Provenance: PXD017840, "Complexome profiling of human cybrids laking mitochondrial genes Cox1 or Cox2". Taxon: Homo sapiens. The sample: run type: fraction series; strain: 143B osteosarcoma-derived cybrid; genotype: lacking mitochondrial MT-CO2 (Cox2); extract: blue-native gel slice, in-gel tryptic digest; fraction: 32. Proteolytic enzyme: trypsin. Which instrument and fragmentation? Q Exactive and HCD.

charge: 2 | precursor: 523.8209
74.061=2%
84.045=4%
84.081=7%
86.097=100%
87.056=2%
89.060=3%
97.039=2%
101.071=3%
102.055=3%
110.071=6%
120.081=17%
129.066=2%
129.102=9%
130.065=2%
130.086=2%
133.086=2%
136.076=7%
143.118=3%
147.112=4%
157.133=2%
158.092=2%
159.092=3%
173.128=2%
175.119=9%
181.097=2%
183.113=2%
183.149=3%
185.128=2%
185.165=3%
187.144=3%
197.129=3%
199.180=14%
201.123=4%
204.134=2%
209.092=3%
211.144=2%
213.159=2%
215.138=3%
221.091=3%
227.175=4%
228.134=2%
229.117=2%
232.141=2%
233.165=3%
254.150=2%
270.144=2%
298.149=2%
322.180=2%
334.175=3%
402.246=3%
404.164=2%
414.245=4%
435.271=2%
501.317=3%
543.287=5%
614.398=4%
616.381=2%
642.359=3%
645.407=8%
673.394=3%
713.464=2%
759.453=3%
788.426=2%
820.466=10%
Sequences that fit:
- LIFGTLVQR (prob. 0.95)
Formula: C49H83N13O12 | Calculated monoisotopic mass: 1045.6284 Da | Precursor error: -1.1 ppm | Share of listed intensity explained: 58% | Bond coverage: 5 of 8 | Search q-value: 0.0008 | Protein match: Sorting nexin-19 (SNX19, Q92543) | Observed mass: 1045.627 Da | Order taken from the database: T5-L6, V7-Q8
Interpreted peaks: 175.119 is y1 | 402.246 is y3 | 616.381 is y5 | 673.394 is y6 | 820.466 is y7 | 227.175 is b2 | 158.092 is y1-NH3 | 199.180 is a2 | 185.165 is int LV-CO | 187.144 is int TL-CO | 197.129 is int TL-H2O | 213.159 is int LV | 215.138 is int TL | 228.134 is int VQ | 74.061 is T immonium | 84.045 is Q-NH3 immonium | 86.097 is L/I immonium | 101.071 is Q immonium | 120.081 is F immonium